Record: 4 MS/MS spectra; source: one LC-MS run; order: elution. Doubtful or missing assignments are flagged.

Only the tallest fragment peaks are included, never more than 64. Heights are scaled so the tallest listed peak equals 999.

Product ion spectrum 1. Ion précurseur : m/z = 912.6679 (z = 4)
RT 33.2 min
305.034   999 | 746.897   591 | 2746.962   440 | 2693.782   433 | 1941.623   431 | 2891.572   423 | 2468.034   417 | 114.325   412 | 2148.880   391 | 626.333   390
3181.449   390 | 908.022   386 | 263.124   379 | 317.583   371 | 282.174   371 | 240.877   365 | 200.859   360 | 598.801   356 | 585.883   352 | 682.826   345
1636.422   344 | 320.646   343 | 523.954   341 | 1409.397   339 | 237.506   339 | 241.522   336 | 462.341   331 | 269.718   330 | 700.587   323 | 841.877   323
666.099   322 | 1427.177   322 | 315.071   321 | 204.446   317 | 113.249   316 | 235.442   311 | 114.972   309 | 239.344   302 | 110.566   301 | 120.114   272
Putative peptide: not identified

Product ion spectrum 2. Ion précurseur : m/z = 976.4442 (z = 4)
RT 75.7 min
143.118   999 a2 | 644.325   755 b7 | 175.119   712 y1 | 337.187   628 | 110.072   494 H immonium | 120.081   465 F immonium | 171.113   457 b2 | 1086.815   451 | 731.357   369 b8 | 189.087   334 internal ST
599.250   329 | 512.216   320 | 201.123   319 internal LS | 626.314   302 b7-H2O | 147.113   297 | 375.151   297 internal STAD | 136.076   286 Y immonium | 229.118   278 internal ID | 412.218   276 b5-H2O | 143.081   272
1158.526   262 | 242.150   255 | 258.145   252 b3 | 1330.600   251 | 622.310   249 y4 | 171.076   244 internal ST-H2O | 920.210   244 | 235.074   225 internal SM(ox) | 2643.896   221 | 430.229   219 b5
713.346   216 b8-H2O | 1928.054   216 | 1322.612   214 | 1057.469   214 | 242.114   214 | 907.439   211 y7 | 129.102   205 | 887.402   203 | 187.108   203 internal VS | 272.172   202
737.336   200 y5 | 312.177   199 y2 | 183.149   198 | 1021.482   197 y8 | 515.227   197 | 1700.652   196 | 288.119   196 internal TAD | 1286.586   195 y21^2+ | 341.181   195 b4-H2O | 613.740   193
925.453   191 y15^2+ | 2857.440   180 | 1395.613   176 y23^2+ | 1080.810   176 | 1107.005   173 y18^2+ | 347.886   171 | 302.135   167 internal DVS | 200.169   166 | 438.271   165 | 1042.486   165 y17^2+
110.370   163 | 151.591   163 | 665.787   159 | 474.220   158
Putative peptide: GLSTADVSPNGIMSPFDESM(ox)TSLNLYHNGIDFYHR with an M+1 precursor, good
Modified residues: oxidation on M20 | Cleavages seen: 16 of 34

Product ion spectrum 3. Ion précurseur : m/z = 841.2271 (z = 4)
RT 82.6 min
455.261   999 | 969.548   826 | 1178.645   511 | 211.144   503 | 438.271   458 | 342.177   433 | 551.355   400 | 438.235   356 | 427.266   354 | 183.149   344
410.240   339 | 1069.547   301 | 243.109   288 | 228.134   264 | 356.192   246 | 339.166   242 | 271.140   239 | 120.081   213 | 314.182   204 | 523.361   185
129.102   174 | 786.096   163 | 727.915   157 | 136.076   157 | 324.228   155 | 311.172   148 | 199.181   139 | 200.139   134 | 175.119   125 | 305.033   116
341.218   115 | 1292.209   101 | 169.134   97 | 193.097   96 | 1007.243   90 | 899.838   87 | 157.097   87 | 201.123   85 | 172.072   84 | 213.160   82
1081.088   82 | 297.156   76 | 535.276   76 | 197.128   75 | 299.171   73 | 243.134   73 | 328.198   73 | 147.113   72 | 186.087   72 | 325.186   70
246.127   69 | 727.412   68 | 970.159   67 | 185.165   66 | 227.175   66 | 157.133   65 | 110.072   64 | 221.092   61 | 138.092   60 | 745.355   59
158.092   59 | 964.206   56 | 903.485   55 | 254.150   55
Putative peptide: not identified

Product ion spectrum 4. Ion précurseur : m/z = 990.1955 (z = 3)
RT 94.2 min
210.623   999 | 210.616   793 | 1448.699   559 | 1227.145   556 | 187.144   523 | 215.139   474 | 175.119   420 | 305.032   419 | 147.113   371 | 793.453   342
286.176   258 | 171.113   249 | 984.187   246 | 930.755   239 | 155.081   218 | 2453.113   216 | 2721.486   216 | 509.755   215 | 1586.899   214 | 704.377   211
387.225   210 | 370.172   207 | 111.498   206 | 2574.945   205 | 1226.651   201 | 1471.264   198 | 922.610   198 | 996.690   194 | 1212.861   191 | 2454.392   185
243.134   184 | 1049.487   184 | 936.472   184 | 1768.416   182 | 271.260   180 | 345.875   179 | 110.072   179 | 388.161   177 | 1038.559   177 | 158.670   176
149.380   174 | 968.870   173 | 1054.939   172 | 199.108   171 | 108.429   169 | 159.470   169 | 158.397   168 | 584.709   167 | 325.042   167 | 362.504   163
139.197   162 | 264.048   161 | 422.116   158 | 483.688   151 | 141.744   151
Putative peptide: no confident match

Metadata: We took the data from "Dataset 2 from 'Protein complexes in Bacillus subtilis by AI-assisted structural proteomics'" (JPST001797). Origin (species): Bacillus subtilis subsp. subtilis str. 168. Whole-cell crosslinking mass spectrometry maps protein-protein interactions in Bacillus subtilis. Cells were crosslinked in suspension with the cleavable crosslinker DSSO, lysed, and this dataset covers the cell debris (insoluble) proteome, digested, enriched and fractionated by strong cation exchange and peptide size exclusion chromatography. Interactions were used to validate AlphaFold-Multimer structural models. The sample: strain: 168; material: cell debris (insoluble fraction); treatment: in-cell crosslinking with DSSO; fraction: SCX 7, SEC 7. Digestion of the proteins employed trypsin. The mass spectrometer used for acquisition was Q Exactive HF.